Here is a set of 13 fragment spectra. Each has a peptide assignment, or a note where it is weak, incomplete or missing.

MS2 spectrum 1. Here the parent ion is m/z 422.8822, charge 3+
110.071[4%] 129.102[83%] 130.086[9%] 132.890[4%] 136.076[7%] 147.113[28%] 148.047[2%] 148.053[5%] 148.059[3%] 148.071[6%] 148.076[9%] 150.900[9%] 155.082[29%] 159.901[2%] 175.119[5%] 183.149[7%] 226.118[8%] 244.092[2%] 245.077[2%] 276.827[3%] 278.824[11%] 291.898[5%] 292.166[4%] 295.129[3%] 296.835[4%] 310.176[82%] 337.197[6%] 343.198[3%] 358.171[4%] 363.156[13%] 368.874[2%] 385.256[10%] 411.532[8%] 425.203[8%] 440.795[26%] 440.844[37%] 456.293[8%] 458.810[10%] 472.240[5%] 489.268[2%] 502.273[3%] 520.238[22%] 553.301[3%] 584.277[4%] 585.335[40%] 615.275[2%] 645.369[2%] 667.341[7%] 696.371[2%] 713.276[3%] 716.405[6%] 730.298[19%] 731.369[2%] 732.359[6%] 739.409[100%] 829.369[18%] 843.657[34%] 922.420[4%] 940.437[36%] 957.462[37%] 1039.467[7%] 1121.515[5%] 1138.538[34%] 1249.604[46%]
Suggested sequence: KVDEQNKDYK (99%)
Mods: none
Measured neutral mass: 1265.625 Da
Peaks accounted for:
110.071[4%][?] 129.102[83%][y1-H2O] 130.086[9%][y1-NH3] 132.890[4%][?] 136.076[7%][immonium Y] 147.113[28%][y1] 148.047[2%][?] 148.053[5%][?] 148.059[3%][?] 148.071[6%][?] 148.076[9%][?] 150.900[9%][?] 155.082[29%][?] 159.901[2%][?] 175.119[5%][?] 183.149[7%][?] 226.118[8%][?] 244.092[2%][?] 245.077[2%][?] 276.827[3%][?] 278.824[11%][?] 291.898[5%][?] 292.166[4%][y2-H2O] 295.129[3%][?] 296.835[4%][?] 310.176[82%][y2] 337.197[6%][?] 343.198[3%][b3] 358.171[4%][internal NKD] 363.156[13%][?] 368.874[2%][?] 385.256[10%][?] 411.532[8%][?] 425.203[8%][y3] 440.795[26%][?] 440.844[37%][?] 456.293[8%][?] 458.810[10%][?] 472.240[5%][b4] 489.268[2%][?] 502.273[3%][?] 520.238[22%][y8++] 553.301[3%][y4] 584.277[4%][?] 585.335[40%][?] 615.275[2%][?] 645.369[2%][?] 667.341[7%][y5] 696.371[2%][?] 713.276[3%][?] 716.405[6%][?] 730.298[19%][?] 731.369[2%][?] 732.359[6%][?] 739.409[100%][?] 829.369[18%][?] 843.657[34%][?] 922.420[4%][?] 940.437[36%][b8-NH3] 957.462[37%][b8] 1039.467[7%][y8] 1121.515[5%][y9-NH3] 1138.538[34%][y9] 1249.604[46%][?]

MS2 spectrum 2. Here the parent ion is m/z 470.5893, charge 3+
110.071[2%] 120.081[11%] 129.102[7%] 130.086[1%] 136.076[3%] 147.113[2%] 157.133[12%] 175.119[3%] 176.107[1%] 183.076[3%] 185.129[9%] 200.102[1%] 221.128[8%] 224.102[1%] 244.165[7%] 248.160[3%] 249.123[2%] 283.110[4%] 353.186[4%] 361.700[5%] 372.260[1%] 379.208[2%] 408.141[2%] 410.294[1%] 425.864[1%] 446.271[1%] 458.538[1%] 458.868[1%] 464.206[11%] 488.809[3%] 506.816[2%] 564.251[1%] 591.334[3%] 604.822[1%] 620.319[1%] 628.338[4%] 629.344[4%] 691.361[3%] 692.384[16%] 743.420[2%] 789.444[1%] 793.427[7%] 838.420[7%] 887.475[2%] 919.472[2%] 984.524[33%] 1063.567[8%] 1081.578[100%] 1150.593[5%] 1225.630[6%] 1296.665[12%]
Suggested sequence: LAGSPPGSGQWKPK (99%)
Mods: none
Measured neutral mass: 1408.746 Da
Peaks accounted for:
110.071[2%][?] 120.081[11%][?] 129.102[7%][y1-H2O] 130.086[1%][y1-NH3] 136.076[3%][?] 147.113[2%][y1] 157.133[12%][a2] 175.119[3%][?] 176.107[1%][?] 183.076[3%][?] 185.129[9%][b2] 200.102[1%][?] 221.128[8%][?] 224.102[1%][?] 244.165[7%][y2] 248.160[3%][?] 249.123[2%][?] 283.110[4%][?] 353.186[4%][?] 361.700[5%][?] 372.260[1%][y3] 379.208[2%][?] 408.141[2%][?] 410.294[1%][?] 425.864[1%][?] 446.271[1%][?] 458.538[1%][?] 458.868[1%][?] 464.206[11%][?] 488.809[3%][?] 506.816[2%][?] 564.251[1%][?] 591.334[3%][?] 604.822[1%][?] 620.319[1%][?] 628.338[4%][?] 629.344[4%][?] 691.361[3%][?] 692.384[16%][?] 743.420[2%][y6] 789.444[1%][?] 793.427[7%][?] 838.420[7%][?] 887.475[2%][y8] 919.472[2%][?] 984.524[33%][y9] 1063.567[8%][y10-H2O] 1081.578[100%][y10] 1150.593[5%][y11-H2O] 1225.630[6%][y12] 1296.665[12%][y13]

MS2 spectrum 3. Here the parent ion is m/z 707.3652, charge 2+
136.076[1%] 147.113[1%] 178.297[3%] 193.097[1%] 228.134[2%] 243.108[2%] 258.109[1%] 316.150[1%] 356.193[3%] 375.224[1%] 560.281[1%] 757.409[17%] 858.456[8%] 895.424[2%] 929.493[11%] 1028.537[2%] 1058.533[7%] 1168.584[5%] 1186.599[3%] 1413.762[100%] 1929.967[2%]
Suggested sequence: INQEATPGDIVEK (99%)
Mods: none
Measured neutral mass: 1412.716 Da
Peaks accounted for:
136.076[1%][?] 147.113[1%][y1] 178.297[3%][?] 193.097[1%][?] 228.134[2%][b2] 243.108[2%][?] 258.109[1%][?] 316.150[1%][?] 356.193[3%][b3] 375.224[1%][y3] 560.281[1%][?] 757.409[17%][y7] 858.456[8%][y8] 895.424[2%][?] 929.493[11%][y9] 1028.537[2%][?] 1058.533[7%][y10] 1168.584[5%][y11-H2O] 1186.599[3%][y11] 1413.762[100%][?] 1929.967[2%][?]

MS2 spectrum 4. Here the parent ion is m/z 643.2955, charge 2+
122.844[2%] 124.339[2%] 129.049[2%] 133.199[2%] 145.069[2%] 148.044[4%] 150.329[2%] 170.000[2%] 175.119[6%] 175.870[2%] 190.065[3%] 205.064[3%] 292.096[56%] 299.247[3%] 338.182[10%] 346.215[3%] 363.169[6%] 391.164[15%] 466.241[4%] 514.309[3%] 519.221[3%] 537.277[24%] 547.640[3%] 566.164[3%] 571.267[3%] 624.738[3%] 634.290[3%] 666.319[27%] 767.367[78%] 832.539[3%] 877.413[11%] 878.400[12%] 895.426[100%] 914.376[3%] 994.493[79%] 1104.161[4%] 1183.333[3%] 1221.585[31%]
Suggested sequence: SGM[+15.9949]VQTEAQYR (99%)
Mods: oxidation on M3
Measured neutral mass: 1284.576 Da
Peaks accounted for:
122.844[2%][?] 124.339[2%][?] 129.049[2%][?] 133.199[2%][?] 145.069[2%][?] 148.044[4%][?] 150.329[2%][?] 170.000[2%][?] 175.119[6%][y1] 175.870[2%][?] 190.065[3%][?] 205.064[3%][internal GM[+15.9949]] 292.096[56%][b3] 299.247[3%][?] 338.182[10%][y2] 346.215[3%][?] 363.169[6%][a4] 391.164[15%][b4] 466.241[4%][y3] 514.309[3%][?] 519.221[3%][b5] 537.277[24%][y4] 547.640[3%][?] 566.164[3%][?] 571.267[3%][y9++] 624.738[3%][?] 634.290[3%][prec-H2O++] 666.319[27%][y5] 767.367[78%][y6] 832.539[3%][?] 877.413[11%][y7-H2O] 878.400[12%][y7-NH3] 895.426[100%][y7] 914.376[3%][?] 994.493[79%][y8] 1104.161[4%][?] 1183.333[3%][?] 1221.585[31%][?]

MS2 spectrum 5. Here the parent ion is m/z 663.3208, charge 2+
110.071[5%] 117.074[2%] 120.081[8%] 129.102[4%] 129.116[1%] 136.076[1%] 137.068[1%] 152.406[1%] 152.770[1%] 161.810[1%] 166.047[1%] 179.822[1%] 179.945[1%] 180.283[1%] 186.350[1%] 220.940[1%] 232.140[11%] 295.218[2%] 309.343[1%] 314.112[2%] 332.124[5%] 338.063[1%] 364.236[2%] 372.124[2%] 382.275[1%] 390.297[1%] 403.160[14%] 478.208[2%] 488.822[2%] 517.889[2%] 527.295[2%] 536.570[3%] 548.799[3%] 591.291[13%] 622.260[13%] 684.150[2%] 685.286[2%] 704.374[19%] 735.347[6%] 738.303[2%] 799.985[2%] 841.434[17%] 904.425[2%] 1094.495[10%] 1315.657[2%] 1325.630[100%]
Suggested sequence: KVSC[+57.0215]M[+15.9949]FIPDGR (50%); else KVSC[+57.0215]M[+15.9949]IFPDGR (5%)
These differ by one swap of neighbours.
Measured neutral mass: 1324.627 Da
Peaks accounted for for the leading candidate:
110.071[5%][?] 117.074[2%][?] 120.081[8%][immonium F] 129.102[4%][?] 129.116[1%][?] 136.076[1%][?] 137.068[1%][?] 152.406[1%][?] 152.770[1%][?] 161.810[1%][?] 166.047[1%][?] 179.822[1%][?] 179.945[1%][?] 180.283[1%][?] 186.350[1%][?] 220.940[1%][?] 232.140[11%][y2] 295.218[2%][?] 309.343[1%][?] 314.112[2%][?] 332.124[5%][?] 338.063[1%][?] 364.236[2%][?] 372.124[2%][?] 382.275[1%][?] 390.297[1%][?] 403.160[14%][?] 478.208[2%][?] 488.822[2%][?] 517.889[2%][?] 527.295[2%][?] 536.570[3%][?] 548.799[3%][?] 591.291[13%][?] 622.260[13%][b5] 684.150[2%][?] 685.286[2%][?] 704.374[19%][y6] 735.347[6%][?] 738.303[2%][?] 799.985[2%][?] 841.434[17%][?] 904.425[2%][?] 1094.495[10%][b9] 1315.657[2%][?] 1325.630[100%][prec]

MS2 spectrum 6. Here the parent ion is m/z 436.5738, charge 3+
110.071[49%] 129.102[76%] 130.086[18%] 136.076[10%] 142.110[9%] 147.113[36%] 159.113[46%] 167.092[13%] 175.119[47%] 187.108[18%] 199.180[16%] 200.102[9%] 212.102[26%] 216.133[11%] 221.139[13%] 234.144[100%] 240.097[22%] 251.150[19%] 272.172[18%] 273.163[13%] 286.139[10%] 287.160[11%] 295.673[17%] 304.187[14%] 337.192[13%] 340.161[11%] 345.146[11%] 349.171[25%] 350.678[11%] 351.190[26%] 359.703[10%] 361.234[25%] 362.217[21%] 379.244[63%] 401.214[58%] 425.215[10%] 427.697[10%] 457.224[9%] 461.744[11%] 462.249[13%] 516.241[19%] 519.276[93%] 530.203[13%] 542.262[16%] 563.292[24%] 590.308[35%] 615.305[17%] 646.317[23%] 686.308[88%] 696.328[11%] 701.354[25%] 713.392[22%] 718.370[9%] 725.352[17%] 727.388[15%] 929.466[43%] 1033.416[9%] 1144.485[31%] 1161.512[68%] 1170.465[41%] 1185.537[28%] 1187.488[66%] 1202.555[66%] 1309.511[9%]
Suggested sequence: KLHPNQAGLDSK (99%)
Mods: none
Measured neutral mass: 1306.700 Da
Peaks accounted for:
110.071[49%][immonium H] 129.102[76%][y1-H2O] 130.086[18%][y1-NH3] 136.076[10%][?] 142.110[9%][?] 147.113[36%][y1] 159.113[46%][?] 167.092[13%][?] 175.119[47%][?] 187.108[18%][?] 199.180[16%][?] 200.102[9%][?] 212.102[26%][?] 216.133[11%][y2-H2O] 221.139[13%][?] 234.144[100%][y2] 240.097[22%][?] 251.150[19%][?] 272.172[18%][?] 273.163[13%][?] 286.139[10%][internal GLD] 287.160[11%][b5-NH3++] 295.673[17%][b5++] 304.187[14%][?] 337.192[13%][?] 340.161[11%][internal PNQ] 345.146[11%][?] 349.171[25%][y3] 350.678[11%][?] 351.190[26%][b6-NH3++] 359.703[10%][b6++] 361.234[25%][b3-H2O] 362.217[21%][b3-NH3] 379.244[63%][b3] 401.214[58%][?] 425.215[10%][?] 427.697[10%][?] 457.224[9%][?] 461.744[11%][?] 462.249[13%][?] 516.241[19%][?] 519.276[93%][y5] 530.203[13%][?] 542.262[16%][?] 563.292[24%][?] 590.308[35%][y6] 615.305[17%][?] 646.317[23%][?] 686.308[88%][?] 696.328[11%][?] 701.354[25%][?] 713.392[22%][?] 718.370[9%][y7] 725.352[17%][?] 727.388[15%][?] 929.466[43%][y9] 1033.416[9%][?] 1144.485[31%][?] 1161.512[68%][?] 1170.465[41%][?] 1185.537[28%][?] 1187.488[66%][?] 1202.555[66%][?] 1309.511[9%][?]

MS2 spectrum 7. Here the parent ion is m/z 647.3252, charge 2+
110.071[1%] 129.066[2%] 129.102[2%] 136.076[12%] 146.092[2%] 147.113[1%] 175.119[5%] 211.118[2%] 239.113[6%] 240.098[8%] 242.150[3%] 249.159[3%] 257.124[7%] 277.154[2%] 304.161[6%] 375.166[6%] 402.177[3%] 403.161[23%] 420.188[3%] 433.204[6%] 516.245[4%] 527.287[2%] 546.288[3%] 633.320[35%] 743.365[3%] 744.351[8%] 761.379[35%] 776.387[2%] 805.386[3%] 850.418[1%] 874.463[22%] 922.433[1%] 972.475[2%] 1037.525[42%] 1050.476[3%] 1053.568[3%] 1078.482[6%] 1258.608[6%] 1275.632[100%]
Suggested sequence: QQYLQSIEER (99%)
Mods: none
Measured neutral mass: 1292.636 Da
Peaks accounted for:
110.071[1%][?] 129.066[2%][?] 129.102[2%][?] 136.076[12%][immonium Y] 146.092[2%][?] 147.113[1%][?] 175.119[5%][y1] 211.118[2%][?] 239.113[6%][b2-H2O] 240.098[8%][b2-NH3] 242.150[3%][internal LQ] 249.159[3%][internal YL-CO] 257.124[7%][b2] 277.154[2%][internal YL] 304.161[6%][y2] 375.166[6%][?] 402.177[3%][b3-H2O] 403.161[23%][b3-NH3] 420.188[3%][b3] 433.204[6%][y3] 516.245[4%][b4-NH3] 527.287[2%][?] 546.288[3%][y4] 633.320[35%][y5] 743.365[3%][y6-H2O] 744.351[8%][y6-NH3] 761.379[35%][y6] 776.387[2%][?] 805.386[3%][?] 850.418[1%][?] 874.463[22%][y7] 922.433[1%][?] 972.475[2%][b8-H2O] 1037.525[42%][y8] 1050.476[3%][?] 1053.568[3%][?] 1078.482[6%][?] 1258.608[6%][?] 1275.632[100%][?]

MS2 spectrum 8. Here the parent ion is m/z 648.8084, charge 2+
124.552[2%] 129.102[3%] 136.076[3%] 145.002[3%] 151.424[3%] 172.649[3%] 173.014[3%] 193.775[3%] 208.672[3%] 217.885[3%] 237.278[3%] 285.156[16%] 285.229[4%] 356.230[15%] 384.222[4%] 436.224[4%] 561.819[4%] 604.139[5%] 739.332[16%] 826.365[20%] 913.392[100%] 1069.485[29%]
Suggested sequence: GGLGVSSSTDGTMK (90%)
Mods: none
Measured neutral mass: 1295.602 Da
Peaks accounted for:
124.552[2%][?] 129.102[3%][y1-H2O] 136.076[3%][?] 145.002[3%][?] 151.424[3%][?] 172.649[3%][?] 173.014[3%][?] 193.775[3%][?] 208.672[3%][?] 217.885[3%][?] 237.278[3%][?] 285.156[16%][b4] 285.229[4%][?] 356.230[15%][a5] 384.222[4%][b5] 436.224[4%][y4] 561.819[4%][?] 604.139[5%][?] 739.332[16%][y7] 826.365[20%][y8] 913.392[100%][y9] 1069.485[29%][y11]

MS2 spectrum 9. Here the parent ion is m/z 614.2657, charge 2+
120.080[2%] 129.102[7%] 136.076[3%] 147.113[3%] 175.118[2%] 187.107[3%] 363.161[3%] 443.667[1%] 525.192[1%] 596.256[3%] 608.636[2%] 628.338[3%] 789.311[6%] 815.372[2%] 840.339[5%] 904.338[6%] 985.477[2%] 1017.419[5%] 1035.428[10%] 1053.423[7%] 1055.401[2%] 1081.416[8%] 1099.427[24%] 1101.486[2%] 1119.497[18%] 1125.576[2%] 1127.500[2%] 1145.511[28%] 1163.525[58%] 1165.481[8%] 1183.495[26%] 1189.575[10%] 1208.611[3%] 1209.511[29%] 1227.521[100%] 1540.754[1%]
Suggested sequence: KGYSC[+57.0215]PEC[+57.0215]AR (90%)
Mods: carbamidomethylation on C5 and carbamidomethylation on C8
Measured neutral mass: 1226.517 Da
Peaks accounted for:
120.080[2%][?] 129.102[7%][?] 136.076[3%][immonium Y] 147.113[3%][?] 175.118[2%][y1] 187.107[3%][?] 363.161[3%][?] 443.667[1%][?] 525.192[1%][?] 596.256[3%][b5] 608.636[2%][?] 628.338[3%][?] 789.311[6%][?] 815.372[2%][?] 840.339[5%][?] 904.338[6%][?] 985.477[2%][?] 1017.419[5%][?] 1035.428[10%][?] 1053.423[7%][b9] 1055.401[2%][?] 1081.416[8%][y9-H2O] 1099.427[24%][y9] 1101.486[2%][?] 1119.497[18%][?] 1125.576[2%][?] 1127.500[2%][?] 1145.511[28%][?] 1163.525[58%][?] 1165.481[8%][?] 1183.495[26%][?] 1189.575[10%][?] 1208.611[3%][?] 1209.511[29%][?] 1227.521[100%][prec] 1540.754[1%][?]

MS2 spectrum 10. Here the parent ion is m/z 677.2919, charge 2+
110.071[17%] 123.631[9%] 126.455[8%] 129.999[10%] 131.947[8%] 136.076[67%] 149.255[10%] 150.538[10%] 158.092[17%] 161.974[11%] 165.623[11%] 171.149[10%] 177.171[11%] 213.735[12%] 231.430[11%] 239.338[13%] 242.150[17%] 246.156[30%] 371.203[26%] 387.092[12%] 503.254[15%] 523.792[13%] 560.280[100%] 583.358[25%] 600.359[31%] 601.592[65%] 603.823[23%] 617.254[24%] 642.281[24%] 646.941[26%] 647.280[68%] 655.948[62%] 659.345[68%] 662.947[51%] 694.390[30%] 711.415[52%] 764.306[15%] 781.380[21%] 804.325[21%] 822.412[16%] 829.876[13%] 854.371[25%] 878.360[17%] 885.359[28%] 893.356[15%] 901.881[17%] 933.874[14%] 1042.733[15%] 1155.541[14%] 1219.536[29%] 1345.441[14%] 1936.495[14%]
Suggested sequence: [+42.0106]-M[+15.9949]M[+15.9949]ATGTPESQAR (90%)
Mods: acetylation on the N-terminus, oxidation on M1 and oxidation on M2
Measured neutral mass: 1352.569 Da
Peaks accounted for:
110.071[17%][?] 123.631[9%][?] 126.455[8%][?] 129.999[10%][?] 131.947[8%][?] 136.076[67%][?] 149.255[10%][?] 150.538[10%][?] 158.092[17%][y1-NH3] 161.974[11%][?] 165.623[11%][?] 171.149[10%][?] 177.171[11%][?] 213.735[12%][?] 231.430[11%][?] 239.338[13%][?] 242.150[17%][?] 246.156[30%][y2] 371.203[26%][?] 387.092[12%][?] 503.254[15%][?] 523.792[13%][?] 560.280[100%][?] 583.358[25%][?] 600.359[31%][?] 601.592[65%][?] 603.823[23%][?] 617.254[24%][?] 642.281[24%][?] 646.941[26%][?] 647.280[68%][?] 655.948[62%][?] 659.345[68%][?] 662.947[51%][?] 694.390[30%][?] 711.415[52%][?] 764.306[15%][b7] 781.380[21%][?] 804.325[21%][?] 822.412[16%][?] 829.876[13%][?] 854.371[25%][?] 878.360[17%][?] 885.359[28%][?] 893.356[15%][b8] 901.881[17%][?] 933.874[14%][?] 1042.733[15%][?] 1155.541[14%][?] 1219.536[29%][?] 1345.441[14%][?] 1936.495[14%][?]

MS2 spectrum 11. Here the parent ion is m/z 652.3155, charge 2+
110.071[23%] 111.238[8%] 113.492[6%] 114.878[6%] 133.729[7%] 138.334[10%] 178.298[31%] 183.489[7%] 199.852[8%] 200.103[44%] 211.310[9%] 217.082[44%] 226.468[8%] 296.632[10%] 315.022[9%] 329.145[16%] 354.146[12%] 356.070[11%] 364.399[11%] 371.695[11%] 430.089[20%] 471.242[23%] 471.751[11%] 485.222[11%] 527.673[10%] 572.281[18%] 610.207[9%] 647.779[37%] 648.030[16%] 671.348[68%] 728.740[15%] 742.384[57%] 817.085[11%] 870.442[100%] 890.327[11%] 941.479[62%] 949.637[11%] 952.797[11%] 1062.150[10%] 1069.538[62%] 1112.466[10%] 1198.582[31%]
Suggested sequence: RTGQEVAQAQES (99%)
Mods: none
Measured neutral mass: 1302.616 Da
Peaks accounted for:
110.071[23%][?] 111.238[8%][?] 113.492[6%][?] 114.878[6%][?] 133.729[7%][?] 138.334[10%][?] 178.298[31%][?] 183.489[7%][?] 199.852[8%][?] 200.103[44%][internal AQ] 211.310[9%][?] 217.082[44%][y2-H2O] 226.468[8%][?] 296.632[10%][?] 315.022[9%][?] 329.145[16%][internal AQE] 354.146[12%][?] 356.070[11%][?] 364.399[11%][?] 371.695[11%][b7++] 430.089[20%][?] 471.242[23%][b9++] 471.751[11%][?] 485.222[11%][?] 527.673[10%][?] 572.281[18%][b5] 610.207[9%][?] 647.779[37%][?] 648.030[16%][?] 671.348[68%][b6] 728.740[15%][?] 742.384[57%][b7] 817.085[11%][?] 870.442[100%][b8] 890.327[11%][?] 941.479[62%][b9] 949.637[11%][?] 952.797[11%][?] 1062.150[10%][?] 1069.538[62%][b10] 1112.466[10%][?] 1198.582[31%][b11]

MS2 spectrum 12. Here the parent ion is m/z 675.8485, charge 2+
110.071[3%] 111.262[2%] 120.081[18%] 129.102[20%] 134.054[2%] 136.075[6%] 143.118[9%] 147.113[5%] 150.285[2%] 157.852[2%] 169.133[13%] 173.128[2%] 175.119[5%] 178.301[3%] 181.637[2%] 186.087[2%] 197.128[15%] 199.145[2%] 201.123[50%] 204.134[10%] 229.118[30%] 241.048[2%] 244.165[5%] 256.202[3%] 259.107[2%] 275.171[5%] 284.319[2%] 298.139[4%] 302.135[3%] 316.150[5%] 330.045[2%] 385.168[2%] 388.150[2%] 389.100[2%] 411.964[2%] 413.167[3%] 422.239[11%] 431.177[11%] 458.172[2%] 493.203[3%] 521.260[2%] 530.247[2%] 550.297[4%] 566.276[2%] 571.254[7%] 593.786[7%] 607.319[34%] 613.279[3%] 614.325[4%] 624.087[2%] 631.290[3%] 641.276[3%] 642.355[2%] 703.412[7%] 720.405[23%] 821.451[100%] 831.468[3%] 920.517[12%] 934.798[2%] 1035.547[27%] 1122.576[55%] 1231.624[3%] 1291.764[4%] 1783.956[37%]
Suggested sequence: IDSVDTDLGIFR (75%)
Measured neutral mass: 1349.682 Da
Peaks accounted for:
110.071[3%][?] 111.262[2%][?] 120.081[18%][immonium F] 129.102[20%][?] 134.054[2%][?] 136.075[6%][?] 143.118[9%][?] 147.113[5%][?] 150.285[2%][?] 157.852[2%][?] 169.133[13%][?] 173.128[2%][?] 175.119[5%][y1] 178.301[3%][?] 181.637[2%][?] 186.087[2%][?] 197.128[15%][?] 199.145[2%][?] 201.123[50%][a2] 204.134[10%][?] 229.118[30%][b2] 241.048[2%][?] 244.165[5%][?] 256.202[3%][?] 259.107[2%][?] 275.171[5%][?] 284.319[2%][?] 298.139[4%][b3-H2O] 302.135[3%][internal DSV] 316.150[5%][b3] 330.045[2%][?] 385.168[2%][?] 388.150[2%][?] 389.100[2%][?] 411.964[2%][?] 413.167[3%][?] 422.239[11%][?] 431.177[11%][internal VDTD] 458.172[2%][?] 493.203[3%][?] 521.260[2%][?] 530.247[2%][b5] 550.297[4%][?] 566.276[2%][?] 571.254[7%][?] 593.786[7%][?] 607.319[34%][?] 613.279[3%][b6-H2O] 614.325[4%][?] 624.087[2%][?] 631.290[3%][b6] 641.276[3%][?] 642.355[2%][?] 703.412[7%][?] 720.405[23%][y6] 821.451[100%][y7] 831.468[3%][?] 920.517[12%][?] 934.798[2%][?] 1035.547[27%][y9] 1122.576[55%][y10] 1231.624[3%][?] 1291.764[4%][?] 1783.956[37%][?]

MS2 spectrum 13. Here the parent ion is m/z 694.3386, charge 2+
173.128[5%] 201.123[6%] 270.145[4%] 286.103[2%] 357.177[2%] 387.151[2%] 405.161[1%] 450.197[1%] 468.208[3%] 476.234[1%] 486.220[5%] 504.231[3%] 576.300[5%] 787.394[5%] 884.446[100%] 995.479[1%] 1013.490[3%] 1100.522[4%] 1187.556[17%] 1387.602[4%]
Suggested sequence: VTSSEPPNPASSSK (90%)
Mods: none
Measured neutral mass: 1386.663 Da
Peaks accounted for:
173.128[5%][a2] 201.123[6%][b2] 270.145[4%][b3-H2O] 286.103[2%][?] 357.177[2%][b4-H2O] 387.151[2%][?] 405.161[1%][internal TSSE] 450.197[1%][?] 468.208[3%][?] 476.234[1%][a5] 486.220[5%][b5-H2O] 504.231[3%][b5] 576.300[5%][y6] 787.394[5%][y8] 884.446[100%][y9] 995.479[1%][y10-H2O] 1013.490[3%][y10] 1100.522[4%][y11] 1187.556[17%][y12] 1387.602[4%][?]

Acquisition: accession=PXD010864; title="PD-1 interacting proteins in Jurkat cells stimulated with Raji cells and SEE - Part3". Organism: Homo sapiens. The proteins had been digested by trypsin. Spectrometer: Orbitrap Fusion Lumos. Processing: isotope clusters collapsed and converted to charge 1; other peaks left as measured.